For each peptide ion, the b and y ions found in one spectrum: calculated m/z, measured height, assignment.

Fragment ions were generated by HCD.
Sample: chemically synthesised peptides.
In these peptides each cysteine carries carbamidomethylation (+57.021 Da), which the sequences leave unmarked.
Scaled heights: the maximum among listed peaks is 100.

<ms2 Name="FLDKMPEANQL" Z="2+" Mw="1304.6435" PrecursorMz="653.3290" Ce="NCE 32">
<ions>
  <peak mz="132.102" intensity="18" ann="y1"/>
  <peak mz="260.160" intensity="17" ann="y2"/>
  <peak mz="261.160" intensity="75" ann="b2"/>
  <peak mz="376.187" intensity="22" ann="b3"/>
  <peak mz="504.282" intensity="32" ann="b4"/>
  <peak mz="523.752" intensity="13" ann="b9^2"/>
  <peak mz="635.322" intensity="100" ann="b5"/>
  <peak mz="671.336" intensity="39" ann="y6"/>
  <peak mz="861.417" intensity="21" ann="b7"/>
  <peak mz="932.455" intensity="45" ann="b8"/>
  <peak mz="1045.498" intensity="49" ann="y9"/>
  <peak mz="1046.498" intensity="42" ann="b9"/>
</ions>
</ms2>

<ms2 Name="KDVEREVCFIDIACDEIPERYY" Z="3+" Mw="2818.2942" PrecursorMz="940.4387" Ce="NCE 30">
<ions>
  <peak mz="182.081" intensity="7" ann="y1"/>
  <peak mz="244.129" intensity="3" ann="b2"/>
  <peak mz="343.198" intensity="1" ann="b3"/>
  <peak mz="345.145" intensity="2" ann="y2"/>
  <peak mz="364.174" intensity="6" ann="y5^2"/>
  <peak mz="472.240" intensity="2" ann="b4"/>
  <peak mz="501.246" intensity="7" ann="y3"/>
  <peak mz="508.745" intensity="9" ann="b8^2"/>
  <peak mz="582.279" intensity="23" ann="b9^2"/>
  <peak mz="628.341" intensity="2" ann="b5"/>
  <peak mz="630.288" intensity="4" ann="y4"/>
  <peak mz="638.821" intensity="15" ann="b10^2"/>
  <peak mz="696.335" intensity="83" ann="b11^2"/>
  <peak mz="727.341" intensity="100" ann="y5"/>
  <peak mz="752.877" intensity="21" ann="b12^2"/>
  <peak mz="757.384" intensity="3" ann="b6"/>
  <peak mz="788.395" intensity="16" ann="b13^2"/>
  <peak mz="840.425" intensity="17" ann="y6"/>
  <peak mz="856.452" intensity="7" ann="b7"/>
  <peak mz="868.411" intensity="3" ann="b14^2"/>
  <peak mz="925.924" intensity="12" ann="b15^2"/>
  <peak mz="969.468" intensity="14" ann="y7"/>
  <peak mz="982.432" intensity="1" ann="y15^2"/>
  <peak mz="990.445" intensity="16" ann="b16^2"/>
  <peak mz="1016.483" intensity="4" ann="b8"/>
  <peak mz="1046.988" intensity="10" ann="b17^2"/>
  <peak mz="1084.495" intensity="15" ann="y8"/>
  <peak mz="1163.551" intensity="5" ann="b9"/>
  <peak mz="1244.525" intensity="21" ann="y9"/>
  <peak mz="1276.635" intensity="5" ann="b10"/>
  <peak mz="1315.562" intensity="16" ann="y10"/>
  <peak mz="1346.107" intensity="1" ann="y21^2"/>
  <peak mz="1391.662" intensity="6" ann="b11"/>
  <peak mz="1428.646" intensity="2" ann="y11"/>
  <peak mz="1543.673" intensity="2" ann="y12"/>
</ions>
</ms2>

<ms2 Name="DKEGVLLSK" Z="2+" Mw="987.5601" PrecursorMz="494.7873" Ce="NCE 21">
<ions>
  <peak mz="147.113" intensity="30" ann="y1"/>
  <peak mz="234.145" intensity="25" ann="y2"/>
  <peak mz="244.129" intensity="45" ann="b2"/>
  <peak mz="347.229" intensity="8" ann="y3"/>
  <peak mz="373.172" intensity="9" ann="b3"/>
  <peak mz="437.274" intensity="53" ann="y8^2"/>
  <peak mz="616.403" intensity="40" ann="y6"/>
  <peak mz="745.445" intensity="100" ann="y7"/>
  <peak mz="755.430" intensity="12" ann="b7"/>
</ions>
</ms2>

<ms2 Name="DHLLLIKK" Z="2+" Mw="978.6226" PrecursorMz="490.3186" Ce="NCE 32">
<ions>
  <peak mz="147.113" intensity="38" ann="y1"/>
  <peak mz="253.093" intensity="100" ann="b2"/>
  <peak mz="275.208" intensity="29" ann="y2"/>
  <peak mz="366.177" intensity="54" ann="b3"/>
  <peak mz="388.292" intensity="11" ann="y3"/>
  <peak mz="417.266" intensity="1" ann="b7^2"/>
  <peak mz="432.805" intensity="30" ann="y7^2"/>
  <peak mz="479.261" intensity="43" ann="b4"/>
  <peak mz="501.376" intensity="12" ann="y4"/>
  <peak mz="592.345" intensity="48" ann="b5"/>
  <peak mz="614.460" intensity="30" ann="y5"/>
  <peak mz="705.429" intensity="16" ann="b6"/>
  <peak mz="727.544" intensity="44" ann="y6"/>
  <peak mz="833.524" intensity="2" ann="b7"/>
</ions>
</ms2>

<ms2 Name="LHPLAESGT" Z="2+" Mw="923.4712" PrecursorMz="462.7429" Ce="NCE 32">
<ions>
  <peak mz="120.066" intensity="5" ann="y1"/>
  <peak mz="177.087" intensity="2" ann="y2"/>
  <peak mz="251.150" intensity="100" ann="b2"/>
  <peak mz="348.203" intensity="2" ann="b3"/>
  <peak mz="461.287" intensity="2" ann="b4"/>
  <peak mz="532.324" intensity="4" ann="b5"/>
  <peak mz="661.367" intensity="4" ann="b6"/>
  <peak mz="674.336" intensity="1" ann="y7"/>
  <peak mz="748.399" intensity="2" ann="b7"/>
  <peak mz="805.420" intensity="1" ann="b8"/>
</ions>
</ms2>

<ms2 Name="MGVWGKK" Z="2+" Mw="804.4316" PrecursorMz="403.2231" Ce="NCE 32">
<ions>
  <peak mz="147.113" intensity="72" ann="y1"/>
  <peak mz="189.069" intensity="39" ann="b2"/>
  <peak mz="259.658" intensity="2" ann="y4^2"/>
  <peak mz="275.208" intensity="14" ann="y2"/>
  <peak mz="288.138" intensity="9" ann="b3"/>
  <peak mz="309.192" intensity="4" ann="y5^2"/>
  <peak mz="332.229" intensity="33" ann="y3"/>
  <peak mz="337.703" intensity="4" ann="y6^2"/>
  <peak mz="474.217" intensity="1" ann="b4"/>
  <peak mz="518.309" intensity="70" ann="y4"/>
  <peak mz="531.238" intensity="2" ann="b5"/>
  <peak mz="617.377" intensity="17" ann="y5"/>
  <peak mz="674.398" intensity="100" ann="y6"/>
</ions>
</ms2>

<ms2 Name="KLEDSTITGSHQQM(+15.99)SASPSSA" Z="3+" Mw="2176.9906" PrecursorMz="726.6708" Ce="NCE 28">
<ions>
  <peak mz="177.087" intensity="52" ann="y2"/>
  <peak mz="242.186" intensity="4" ann="b2"/>
  <peak mz="264.119" intensity="9" ann="y3"/>
  <peak mz="361.172" intensity="100" ann="y4"/>
  <peak mz="371.229" intensity="3" ann="b3"/>
  <peak mz="444.737" intensity="1" ann="b8^2"/>
  <peak mz="448.204" intensity="17" ann="y5"/>
  <peak mz="486.256" intensity="18" ann="b4"/>
  <peak mz="573.288" intensity="2" ann="b5"/>
  <peak mz="585.293" intensity="3" ann="b11^2"/>
  <peak mz="606.273" intensity="2" ann="y7"/>
  <peak mz="649.323" intensity="3" ann="b12^2"/>
  <peak mz="674.336" intensity="8" ann="b6"/>
  <peak mz="713.352" intensity="14" ann="b13^2"/>
  <peak mz="786.870" intensity="16" ann="b14^2"/>
  <peak mz="830.386" intensity="14" ann="b15^2"/>
  <peak mz="865.904" intensity="32" ann="b16^2"/>
  <peak mz="888.467" intensity="8" ann="b8"/>
  <peak mz="909.420" intensity="78" ann="b17^2"/>
  <peak mz="957.947" intensity="2" ann="b18^2"/>
  <peak mz="1001.463" intensity="11" ann="b19^2"/>
  <peak mz="1169.580" intensity="4" ann="b11"/>
  <peak mz="1297.638" intensity="4" ann="b12"/>
</ions>
</ms2>

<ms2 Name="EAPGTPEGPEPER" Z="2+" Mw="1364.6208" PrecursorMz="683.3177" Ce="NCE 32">
<ions>
  <peak mz="175.119" intensity="15" ann="y1"/>
  <peak mz="201.087" intensity="7" ann="b2"/>
  <peak mz="401.214" intensity="39" ann="y3"/>
  <peak mz="455.717" intensity="79" ann="y8^2"/>
  <peak mz="456.209" intensity="34" ann="b5"/>
  <peak mz="506.241" intensity="7" ann="y9^2"/>
  <peak mz="530.257" intensity="5" ann="y4"/>
  <peak mz="583.278" intensity="46" ann="y11^2"/>
  <peak mz="627.310" intensity="29" ann="y5"/>
  <peak mz="684.331" intensity="72" ann="y6"/>
  <peak mz="813.374" intensity="15" ann="y7"/>
  <peak mz="910.427" intensity="100" ann="y8"/>
  <peak mz="1011.474" intensity="5" ann="y9"/>
  <peak mz="1068.496" intensity="9" ann="y10"/>
  <peak mz="1165.548" intensity="10" ann="y11"/>
</ions>
</ms2>

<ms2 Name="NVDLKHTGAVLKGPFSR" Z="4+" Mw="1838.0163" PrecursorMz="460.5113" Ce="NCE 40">
<ions>
  <peak mz="175.119" intensity="16" ann="y1"/>
  <peak mz="214.119" intensity="7" ann="b2"/>
  <peak mz="253.640" intensity="14" ann="y4^2"/>
  <peak mz="262.151" intensity="8" ann="y2"/>
  <peak mz="282.150" intensity="3" ann="y5^2"/>
  <peak mz="329.146" intensity="2" ann="b3"/>
  <peak mz="346.198" intensity="9" ann="y6^2"/>
  <peak mz="402.740" intensity="4" ann="y7^2"/>
  <peak mz="409.219" intensity="22" ann="y3"/>
  <peak mz="423.907" intensity="2" ann="y12^3"/>
  <peak mz="466.605" intensity="2" ann="y13^3"/>
  <peak mz="468.749" intensity="1" ann="b9^2"/>
  <peak mz="487.793" intensity="1" ann="y9^2"/>
  <peak mz="504.300" intensity="1" ann="y14^3"/>
  <peak mz="506.272" intensity="28" ann="y4"/>
  <peak mz="516.303" intensity="3" ann="y10^2"/>
  <peak mz="518.283" intensity="1" ann="b10^2"/>
  <peak mz="542.642" intensity="1" ann="y15^3"/>
  <peak mz="563.294" intensity="100" ann="y5"/>
  <peak mz="566.827" intensity="4" ann="y11^2"/>
  <peak mz="635.357" intensity="8" ann="y12^2"/>
  <peak mz="691.389" intensity="36" ann="y6"/>
  <peak mz="699.404" intensity="3" ann="y13^2"/>
  <peak mz="804.473" intensity="16" ann="y7"/>
  <peak mz="903.541" intensity="4" ann="y8"/>
  <peak mz="974.578" intensity="1" ann="y9"/>
  <peak mz="1031.600" intensity="6" ann="y10"/>
  <peak mz="1132.647" intensity="6" ann="y11"/>
</ions>
</ms2>

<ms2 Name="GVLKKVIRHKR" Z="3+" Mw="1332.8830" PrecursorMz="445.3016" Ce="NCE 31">
<ions>
  <peak mz="157.097" intensity="9" ann="b2"/>
  <peak mz="175.119" intensity="14" ann="y1"/>
  <peak mz="270.181" intensity="2" ann="b3"/>
  <peak mz="404.767" intensity="10" ann="y6^2"/>
  <peak mz="440.273" intensity="4" ann="y3"/>
  <peak mz="447.816" intensity="3" ann="b8^2"/>
  <peak mz="468.814" intensity="49" ann="y7^2"/>
  <peak mz="532.862" intensity="69" ann="y8^2"/>
  <peak mz="580.393" intensity="7" ann="b10^2"/>
  <peak mz="589.404" intensity="100" ann="y9^2"/>
</ions>
</ms2>

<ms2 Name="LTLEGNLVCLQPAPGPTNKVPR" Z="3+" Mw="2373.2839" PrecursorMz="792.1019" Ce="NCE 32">
<ions>
  <peak mz="175.119" intensity="5" ann="y1"/>
  <peak mz="215.139" intensity="32" ann="b2"/>
  <peak mz="272.172" intensity="24" ann="y2"/>
  <peak mz="328.223" intensity="2" ann="b3"/>
  <peak mz="371.240" intensity="4" ann="y3"/>
  <peak mz="406.243" intensity="6" ann="y7^2"/>
  <peak mz="434.754" intensity="4" ann="y8^2"/>
  <peak mz="457.266" intensity="4" ann="b4"/>
  <peak mz="483.280" intensity="55" ann="y9^2"/>
  <peak mz="518.799" intensity="5" ann="y10^2"/>
  <peak mz="567.325" intensity="21" ann="y11^2"/>
  <peak mz="613.378" intensity="3" ann="y5"/>
  <peak mz="628.330" intensity="5" ann="b6"/>
  <peak mz="687.896" intensity="3" ann="y13^2"/>
  <peak mz="741.414" intensity="7" ann="b7"/>
  <peak mz="767.912" intensity="15" ann="y14^2"/>
  <peak mz="811.478" intensity="7" ann="y7"/>
  <peak mz="817.446" intensity="12" ann="y15^2"/>
  <peak mz="840.483" intensity="5" ann="b8"/>
  <peak mz="868.500" intensity="6" ann="y8"/>
  <peak mz="873.988" intensity="5" ann="y16^2"/>
  <peak mz="931.009" intensity="4" ann="y17^2"/>
  <peak mz="959.520" intensity="14" ann="y18^2"/>
  <peak mz="965.553" intensity="79" ann="y9"/>
  <peak mz="1000.513" intensity="5" ann="b9"/>
  <peak mz="1024.041" intensity="12" ann="y19^2"/>
  <peak mz="1036.590" intensity="8" ann="y10"/>
  <peak mz="1080.583" intensity="9" ann="y20^2"/>
  <peak mz="1131.107" intensity="2" ann="y21^2"/>
  <peak mz="1133.643" intensity="100" ann="y11"/>
  <peak mz="1261.701" intensity="11" ann="y12"/>
  <peak mz="1374.785" intensity="4" ann="y13"/>
  <peak mz="1534.816" intensity="8" ann="y14"/>
</ions>
</ms2>